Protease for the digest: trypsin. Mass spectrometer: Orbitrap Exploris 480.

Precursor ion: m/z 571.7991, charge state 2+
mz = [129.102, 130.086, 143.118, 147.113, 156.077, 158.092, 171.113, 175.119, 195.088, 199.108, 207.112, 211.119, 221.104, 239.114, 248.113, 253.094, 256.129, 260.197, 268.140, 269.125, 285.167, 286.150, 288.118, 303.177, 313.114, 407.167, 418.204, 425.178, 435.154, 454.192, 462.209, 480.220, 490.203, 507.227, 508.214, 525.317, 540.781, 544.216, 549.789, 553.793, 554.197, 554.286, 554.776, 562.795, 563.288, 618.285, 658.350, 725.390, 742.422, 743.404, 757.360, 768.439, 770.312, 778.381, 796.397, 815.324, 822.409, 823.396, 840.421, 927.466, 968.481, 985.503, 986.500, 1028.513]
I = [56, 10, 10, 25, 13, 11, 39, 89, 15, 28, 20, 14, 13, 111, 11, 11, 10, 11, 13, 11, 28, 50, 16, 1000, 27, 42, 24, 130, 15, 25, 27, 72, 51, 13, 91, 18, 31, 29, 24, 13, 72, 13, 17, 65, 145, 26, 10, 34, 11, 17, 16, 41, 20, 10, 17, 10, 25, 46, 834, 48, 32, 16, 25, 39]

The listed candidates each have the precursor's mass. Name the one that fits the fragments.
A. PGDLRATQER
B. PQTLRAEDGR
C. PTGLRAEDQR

PTGLRAEDQR, labeled C. The counts of b and y ions that match are 2 for A, 2 for B and 10 for C.

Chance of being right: 99%
What each peak is: {"y_1": 175.12, "y_2": 303.18, "y_3": 418.20, "y_5": 618.29, "b_2": 199.11, "b_3": 256.13, "b_5": 525.32, "b_7": 725.39, "b_8": 840.42, "b_9": 968.48, "y_1-NH3": 158.09, "y_2-H2O": 285.17, "y_2-NH3": 286.15, "y_6-NH3": 757.36, "y_8-NH3": 927.47, "y_9-NH3": 1028.51, "b_8-H2O": 822.41, "b_8-NH3": 823.40, "a_2": 171.11, "precursor-H2O++": 562.80, "precursor-NH3++": 563.29}